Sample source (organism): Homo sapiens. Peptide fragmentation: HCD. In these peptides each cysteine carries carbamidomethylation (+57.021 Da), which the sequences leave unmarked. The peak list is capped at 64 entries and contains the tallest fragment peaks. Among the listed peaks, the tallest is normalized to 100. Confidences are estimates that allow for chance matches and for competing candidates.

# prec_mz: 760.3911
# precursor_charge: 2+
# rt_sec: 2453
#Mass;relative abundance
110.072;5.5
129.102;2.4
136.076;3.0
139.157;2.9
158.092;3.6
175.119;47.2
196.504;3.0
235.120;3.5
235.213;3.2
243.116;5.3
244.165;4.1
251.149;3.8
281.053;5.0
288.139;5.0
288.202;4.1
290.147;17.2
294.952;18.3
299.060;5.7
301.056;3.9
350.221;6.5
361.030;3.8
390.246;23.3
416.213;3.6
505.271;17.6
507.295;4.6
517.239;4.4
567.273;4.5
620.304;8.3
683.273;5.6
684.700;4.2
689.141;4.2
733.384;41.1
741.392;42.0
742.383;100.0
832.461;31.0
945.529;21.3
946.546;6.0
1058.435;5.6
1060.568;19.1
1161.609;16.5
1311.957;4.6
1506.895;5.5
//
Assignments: y1 +R 175.119, y3 +SK 390.246, y4 +D 505.271, y5 +D 620.304, y6 +L 733.384, y7 +V 832.461, y8 +L 945.529, y9 +D 1060.568, y10 +T 1161.609, b3 +VGM 288.139, y1-NH3 158.092, a2 129.102
Top hit: VGMATDLVLDDSKR
Assignment confidence: 99%
Runners-up: none
Modifications: none
Theoretical neutral mass: 1518.7712 Da
Precursor error: -2.3 ppm
Matched intensity: 45%
Taxon: Homo sapiens
Order not shown by the fragments: V1-M3, S12-K13